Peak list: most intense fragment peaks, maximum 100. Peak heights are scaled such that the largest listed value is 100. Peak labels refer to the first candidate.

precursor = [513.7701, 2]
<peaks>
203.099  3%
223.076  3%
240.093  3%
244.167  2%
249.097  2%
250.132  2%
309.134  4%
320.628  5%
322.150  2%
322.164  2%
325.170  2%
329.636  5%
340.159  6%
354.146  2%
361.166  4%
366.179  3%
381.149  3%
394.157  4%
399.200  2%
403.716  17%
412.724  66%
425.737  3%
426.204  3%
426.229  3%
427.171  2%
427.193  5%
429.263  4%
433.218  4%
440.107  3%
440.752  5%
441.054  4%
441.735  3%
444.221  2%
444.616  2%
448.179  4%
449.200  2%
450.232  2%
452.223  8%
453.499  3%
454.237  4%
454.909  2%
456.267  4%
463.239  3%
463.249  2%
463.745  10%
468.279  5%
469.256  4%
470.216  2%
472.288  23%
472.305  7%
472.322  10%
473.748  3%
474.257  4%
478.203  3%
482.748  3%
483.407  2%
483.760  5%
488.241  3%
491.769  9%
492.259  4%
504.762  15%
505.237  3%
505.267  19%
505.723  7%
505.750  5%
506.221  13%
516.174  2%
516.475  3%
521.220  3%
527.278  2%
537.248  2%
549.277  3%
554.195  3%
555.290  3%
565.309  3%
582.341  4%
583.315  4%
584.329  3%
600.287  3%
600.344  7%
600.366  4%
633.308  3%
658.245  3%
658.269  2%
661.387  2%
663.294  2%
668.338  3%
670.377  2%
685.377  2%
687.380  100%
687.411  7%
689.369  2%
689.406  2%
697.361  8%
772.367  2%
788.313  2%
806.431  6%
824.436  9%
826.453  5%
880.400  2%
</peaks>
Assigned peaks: 472.288 -> y(4), 600.344 -> y(5), 687.380 -> y(6), 824.436 -> y(7), 412.724 -> y(7)^2, 463.249 -> y(8)^2, 203.099 -> b(2), 340.159 -> b(3), 427.193 -> b(4), 582.341 -> y(5)-H2O, 583.315 -> y(5)-NH3, 806.431 -> y(7)-H2O, 403.716 -> y(7)-H2O^2, 454.237 -> y(8)-H2O^2, 322.150 -> b(3)-H2O, 537.248 -> b(5)-H2O, 399.200 -> a(4), 504.762 -> parent-H2O^2, 505.267 -> parent-H2O^2 13C
Rank 1: TTHSQPVTR [very strong]
Molecular formula: C42H71N15O15; Precursor error: +0.2 ppm; Backbone bonds with an ion: 5 of 8; From protein: Mucin-5AC (MUC5AC, P98088); Species: Homo sapiens

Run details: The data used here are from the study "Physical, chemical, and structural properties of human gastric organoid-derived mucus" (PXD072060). Organisms in this study: Homo sapiens and Sus scrofa domesticus. Digestion was done with trypsin. Mass spectrometer used: Bruker Daltonics timsTOF series.